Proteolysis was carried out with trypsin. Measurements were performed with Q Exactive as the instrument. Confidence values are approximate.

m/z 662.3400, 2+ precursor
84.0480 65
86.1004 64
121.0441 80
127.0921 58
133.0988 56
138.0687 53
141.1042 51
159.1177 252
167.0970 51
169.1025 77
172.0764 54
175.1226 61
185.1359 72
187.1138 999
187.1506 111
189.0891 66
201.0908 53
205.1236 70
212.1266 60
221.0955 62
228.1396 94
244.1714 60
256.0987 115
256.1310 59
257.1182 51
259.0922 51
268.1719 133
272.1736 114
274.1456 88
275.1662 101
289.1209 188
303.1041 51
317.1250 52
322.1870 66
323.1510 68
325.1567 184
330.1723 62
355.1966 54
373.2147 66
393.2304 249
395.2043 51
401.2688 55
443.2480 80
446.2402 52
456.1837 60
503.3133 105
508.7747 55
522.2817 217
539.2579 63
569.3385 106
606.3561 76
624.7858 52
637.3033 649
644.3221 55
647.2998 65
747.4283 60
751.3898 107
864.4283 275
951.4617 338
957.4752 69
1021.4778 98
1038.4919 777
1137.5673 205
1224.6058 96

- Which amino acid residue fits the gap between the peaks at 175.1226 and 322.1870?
  For a gap of 147.0644, the match is phenylalanine (F), with residue mass 147.0684.

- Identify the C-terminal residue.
  The residue is arginine (R).

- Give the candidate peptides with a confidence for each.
  VSVSSNIDEAFR
Assignment confidence: 99%

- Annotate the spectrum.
  84.0480 immonium E-H2O
86.1004 immonium L/I
159.1177 a2
169.1025 b2-H2O
175.1226 y1
187.1138 b2
201.0908 int(EA)
228.1396 int(NI)
256.1310 int(SVS-H2O)
268.1719 b3-H2O
274.1456 int(SVS)
289.1209 int(SSN)
322.1870 y2
355.1966 b4-H2O
373.2147 b4
393.2304 y3
522.2817 y4
637.3033 y5
864.4283 y7
951.4617 y8
1021.4778 y9-NH3
1038.4919 y9
1137.5673 y10
1224.6058 y11

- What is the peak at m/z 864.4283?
  It is y7 at m/z 864.4283: the last 7 residues (NIDEAFR), charge 1+.

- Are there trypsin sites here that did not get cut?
  No.

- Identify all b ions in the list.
  b2 and b4.

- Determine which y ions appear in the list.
  y1, y2, y3, y4, y5, y7, y8, y9, y10 and y11.